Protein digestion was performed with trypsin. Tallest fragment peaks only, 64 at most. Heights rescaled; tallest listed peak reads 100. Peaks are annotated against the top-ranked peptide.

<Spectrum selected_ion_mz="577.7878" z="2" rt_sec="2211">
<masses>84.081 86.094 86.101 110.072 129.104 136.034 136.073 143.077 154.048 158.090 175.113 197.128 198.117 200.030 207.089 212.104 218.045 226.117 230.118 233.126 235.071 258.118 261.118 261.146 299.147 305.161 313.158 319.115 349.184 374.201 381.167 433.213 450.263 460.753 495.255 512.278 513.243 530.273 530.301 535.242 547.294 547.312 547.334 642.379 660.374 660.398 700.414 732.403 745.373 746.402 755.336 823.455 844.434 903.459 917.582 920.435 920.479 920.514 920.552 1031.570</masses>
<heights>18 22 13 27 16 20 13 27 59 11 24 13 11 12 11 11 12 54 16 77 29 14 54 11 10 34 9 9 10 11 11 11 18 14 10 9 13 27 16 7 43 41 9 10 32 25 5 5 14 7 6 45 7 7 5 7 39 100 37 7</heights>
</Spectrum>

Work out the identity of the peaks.
175.113 -> y1 +R, 450.263 -> y3 +QF, 547.294 -> y4 +P, 660.374 -> y5 +L, 823.455 -> y6 +Y, 920.514 -> y7 +P, 460.753 -> y7^2, 235.071 -> b2 +SM[Oxidation], 158.090 -> y1-NH3, 305.161 -> y2-NH3, 433.213 -> y3-NH3, 530.273 -> y4-NH3, 903.459 -> y7-NH3, 374.201 -> internal PYL, 86.094 -> imm(L/I), 136.073 -> imm(Y)

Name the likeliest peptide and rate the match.
* SM[Oxidation]PYLPQFR - 99%